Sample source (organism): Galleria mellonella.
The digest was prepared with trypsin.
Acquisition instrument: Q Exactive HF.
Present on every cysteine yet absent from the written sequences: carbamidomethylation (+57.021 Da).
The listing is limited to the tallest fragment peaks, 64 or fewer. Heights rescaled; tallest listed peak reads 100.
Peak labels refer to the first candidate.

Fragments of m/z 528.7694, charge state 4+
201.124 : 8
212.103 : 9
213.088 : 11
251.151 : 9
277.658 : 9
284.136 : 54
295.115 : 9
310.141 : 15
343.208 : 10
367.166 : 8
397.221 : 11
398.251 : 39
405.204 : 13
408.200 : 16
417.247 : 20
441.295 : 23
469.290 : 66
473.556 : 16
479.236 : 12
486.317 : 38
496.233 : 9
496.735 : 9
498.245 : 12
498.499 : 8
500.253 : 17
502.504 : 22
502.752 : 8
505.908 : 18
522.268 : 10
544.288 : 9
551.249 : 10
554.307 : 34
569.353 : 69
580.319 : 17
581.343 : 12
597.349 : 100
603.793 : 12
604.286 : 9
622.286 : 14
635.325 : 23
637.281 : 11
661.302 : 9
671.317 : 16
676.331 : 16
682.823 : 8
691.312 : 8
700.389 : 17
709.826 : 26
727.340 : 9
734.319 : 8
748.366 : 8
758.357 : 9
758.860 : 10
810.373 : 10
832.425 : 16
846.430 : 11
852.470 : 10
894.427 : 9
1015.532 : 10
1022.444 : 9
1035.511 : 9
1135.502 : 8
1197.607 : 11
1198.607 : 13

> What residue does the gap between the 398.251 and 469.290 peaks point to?
For a gap of 71.039, the match is alanine (A), with residue mass 71.037.

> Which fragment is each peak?
y2	284.136
internal PPN[Deamidated]	310.141
y3	397.221
b4	398.251
a5	441.295
b5	469.290
y13^3+	473.556
y14^3+	505.908
b11-NH3^2+	522.268
internal PPN[Deamidated]GPS	551.249
a6	569.353
b6-NH3	580.319
b6	597.349
y11^2+	603.793
y5	635.325
y12^2+	661.302
y13^2+	709.826
y14^2+	758.357
y14^2+ iso1	758.860
y7	894.427

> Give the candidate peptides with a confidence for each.
1. RGIAAQPPN[Deamidated]GPSACVTHIHQ | 0.95